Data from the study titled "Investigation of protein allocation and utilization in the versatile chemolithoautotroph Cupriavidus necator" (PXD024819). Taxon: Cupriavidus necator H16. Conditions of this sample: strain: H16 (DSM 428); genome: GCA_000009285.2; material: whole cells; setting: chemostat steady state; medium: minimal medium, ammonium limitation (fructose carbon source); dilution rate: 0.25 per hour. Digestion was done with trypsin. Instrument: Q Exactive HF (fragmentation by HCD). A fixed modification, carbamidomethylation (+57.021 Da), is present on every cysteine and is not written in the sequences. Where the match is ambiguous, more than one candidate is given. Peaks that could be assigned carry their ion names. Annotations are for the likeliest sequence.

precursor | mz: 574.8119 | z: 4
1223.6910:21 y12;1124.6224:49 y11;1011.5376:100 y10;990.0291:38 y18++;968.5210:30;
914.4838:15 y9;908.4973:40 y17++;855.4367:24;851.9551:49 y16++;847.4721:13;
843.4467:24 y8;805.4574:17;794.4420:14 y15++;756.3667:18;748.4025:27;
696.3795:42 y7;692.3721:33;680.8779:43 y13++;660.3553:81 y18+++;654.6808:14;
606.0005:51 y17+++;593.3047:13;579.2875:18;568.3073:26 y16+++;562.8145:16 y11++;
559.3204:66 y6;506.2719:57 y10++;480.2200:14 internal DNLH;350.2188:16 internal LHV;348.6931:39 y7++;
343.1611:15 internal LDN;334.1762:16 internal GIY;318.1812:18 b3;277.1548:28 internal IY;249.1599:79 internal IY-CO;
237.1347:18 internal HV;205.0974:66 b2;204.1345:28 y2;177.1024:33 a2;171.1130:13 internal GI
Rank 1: FGIYLDNLHVLPAFHGQGLGK
Assignment confidence: 0.99
Next best: none close
PTMs: none
Formula: C109H162N28O27
Calculated monoisotopic mass: 2295.2164 Da
Mass error: +0.9 ppm
Backbone bonds with an ion: 14 of 20
Organism: Cupriavidus necator
Precursor neutral mass: 2295.218 Da